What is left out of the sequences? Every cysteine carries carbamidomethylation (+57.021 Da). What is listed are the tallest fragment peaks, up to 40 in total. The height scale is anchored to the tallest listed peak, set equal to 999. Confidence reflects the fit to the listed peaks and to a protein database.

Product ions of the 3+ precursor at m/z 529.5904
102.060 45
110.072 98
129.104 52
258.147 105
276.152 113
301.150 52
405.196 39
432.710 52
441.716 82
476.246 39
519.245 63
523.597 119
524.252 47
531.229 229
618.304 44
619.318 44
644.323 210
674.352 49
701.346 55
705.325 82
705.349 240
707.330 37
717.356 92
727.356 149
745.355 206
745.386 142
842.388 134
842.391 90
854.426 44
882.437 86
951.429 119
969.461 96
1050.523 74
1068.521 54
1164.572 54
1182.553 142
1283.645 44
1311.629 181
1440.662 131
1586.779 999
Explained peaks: y2 (276.152); y3 (405.196); y4 (519.245); y5 (618.304); y6 (705.349); y7 (842.391); b4 (531.229); b5 (644.323); b6 (745.355); b7 (882.437); b7++ (441.716); b8 (969.461); b9 (1068.521); b10 (1182.553); b11 (1311.629); b12 (1440.662); y2-H2O (258.147); y5-NH3++ (301.150); b6-H2O (727.356); b7-H2O++ (432.710); b8-H2O (951.429); b9-H2O (1050.523); b10-H2O (1164.572); a7 (854.426); precursor-H2O+++ (523.597); Imm-H (110.072)
Top candidate: MRNELTHSVNEEK
Match confidence: near certain, 99%
Other candidates: none close
Formula: C64H107N21O24S | Calculated mass: 1585.7519 Da | Mass error: -1.6 ppm | Share of listed intensity explained: 61% | Cleavages seen: 9 of 12 | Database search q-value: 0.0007 | Order not shown by the fragments: M1-E4

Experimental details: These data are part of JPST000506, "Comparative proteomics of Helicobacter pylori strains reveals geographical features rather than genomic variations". Sample conditions: organism: Helicobacter pylori. The proteins had been digested by trypsin.